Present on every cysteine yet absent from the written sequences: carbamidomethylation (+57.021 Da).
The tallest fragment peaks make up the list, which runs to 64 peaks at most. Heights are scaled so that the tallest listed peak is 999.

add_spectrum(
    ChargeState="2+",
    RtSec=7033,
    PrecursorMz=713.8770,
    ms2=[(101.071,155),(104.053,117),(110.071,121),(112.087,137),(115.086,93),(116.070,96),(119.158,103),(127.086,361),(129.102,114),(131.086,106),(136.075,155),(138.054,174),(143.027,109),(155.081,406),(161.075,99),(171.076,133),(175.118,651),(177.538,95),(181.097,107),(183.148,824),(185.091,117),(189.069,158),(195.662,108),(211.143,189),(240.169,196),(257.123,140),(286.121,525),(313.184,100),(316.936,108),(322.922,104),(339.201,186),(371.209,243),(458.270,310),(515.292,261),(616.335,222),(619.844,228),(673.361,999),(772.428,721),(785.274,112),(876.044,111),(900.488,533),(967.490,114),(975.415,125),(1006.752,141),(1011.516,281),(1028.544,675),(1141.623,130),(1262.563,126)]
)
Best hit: MGPIQQVGTGPSVR
Assignment confidence: very high, 99%
Calculated mass: 1425.7398 Da | Precursor error: -0.3 ppm | Backbone bonds with an ion: 10 of 13 | Protein: BMA-RAB-1 (bma-rab-1, A0A0H5S8N4) | Species: Brugia malayi | Precursor neutral mass: 1425.739 Da | Order not shown by the fragments: M1-G2, P11-V13
Peak assignments:
* 101.07 = imm(Q)
* 104.05 = imm(M)
* 112.09 = imm(R-NH3)
* 127.09 = int(GP-CO)
* 155.08 = int(GP)
* 161.08 = a2
* 175.12 = y1
* 183.15 = int(PI-CO)
* 185.09 = int(PS)
* 189.07 = b2
* 211.14 = int(PI)
* 257.12 = int(QQ)
* 286.12 = b3
* 339.20 = int(PIQ)
* 458.27 = y4
* 515.29 = y5
* 616.34 = y6
* 619.84 = y12++
* 673.36 = y7
* 772.43 = y8
* 900.49 = y9
* 1011.52 = y10-NH3
* 1028.54 = y10
* 1141.62 = y11

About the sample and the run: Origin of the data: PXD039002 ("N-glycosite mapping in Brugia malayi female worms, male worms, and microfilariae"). Taxonomy: Brugia malayi. The enzyme used for digestion was trypsin. MS instrument: Q Exactive.